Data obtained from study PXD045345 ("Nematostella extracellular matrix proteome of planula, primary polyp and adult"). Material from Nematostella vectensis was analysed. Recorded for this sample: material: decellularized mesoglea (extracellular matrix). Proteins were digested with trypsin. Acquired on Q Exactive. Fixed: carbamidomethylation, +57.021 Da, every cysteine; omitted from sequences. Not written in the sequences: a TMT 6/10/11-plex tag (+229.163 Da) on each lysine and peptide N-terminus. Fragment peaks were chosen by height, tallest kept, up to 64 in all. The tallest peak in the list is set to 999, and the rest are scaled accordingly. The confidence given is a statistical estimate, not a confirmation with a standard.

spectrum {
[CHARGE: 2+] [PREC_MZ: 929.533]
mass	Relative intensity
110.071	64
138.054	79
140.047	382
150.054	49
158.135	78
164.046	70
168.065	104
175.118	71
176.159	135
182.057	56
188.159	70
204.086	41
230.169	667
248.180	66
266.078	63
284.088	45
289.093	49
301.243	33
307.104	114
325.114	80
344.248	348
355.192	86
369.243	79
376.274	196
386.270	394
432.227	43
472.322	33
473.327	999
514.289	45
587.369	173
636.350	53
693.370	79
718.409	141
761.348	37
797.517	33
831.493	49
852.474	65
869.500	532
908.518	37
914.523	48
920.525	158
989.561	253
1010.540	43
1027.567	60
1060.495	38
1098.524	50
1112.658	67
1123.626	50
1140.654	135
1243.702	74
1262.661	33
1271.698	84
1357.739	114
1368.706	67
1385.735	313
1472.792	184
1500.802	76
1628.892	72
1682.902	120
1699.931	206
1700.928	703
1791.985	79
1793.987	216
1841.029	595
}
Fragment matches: whole tag = 230.17, y1 = 376.27, b1 = 386.27, y2 = 473.33, b8^2+ = 514.29, y3 = 587.37, b10^2+ = 636.35, b11^2+ = 693.37, y4 = 718.41, y5 = 831.49, b6-NH3 = 852.47, b6 = 869.50, precursor-H2O^2+ = 920.53, y7 = 989.56, b8-NH3 = 1010.54, b8 = 1027.57, a9 = 1112.66, b9-NH3 = 1123.63, b9 = 1140.65, a10 = 1243.70, y10 = 1262.66, b10 = 1271.70, y11-H2O = 1357.74, b11-NH3 = 1368.71, b11 = 1385.74, y12 = 1472.79
Best hit: RPISADSAIMNPK
Match confidence: high
Mods: only the fixed ones | Theoretical neutral mass: 1857.0548 Da | Intensity explained: 53% | Protein match: Clathrin heavy chain (NEMVEDRAFT_v1g163153, A7RVC0) | Position in protein: 64-76 | Measured neutral mass: 1857.051 Da | Stretches of unproven order: P2-I3, S4-D6, S7-A8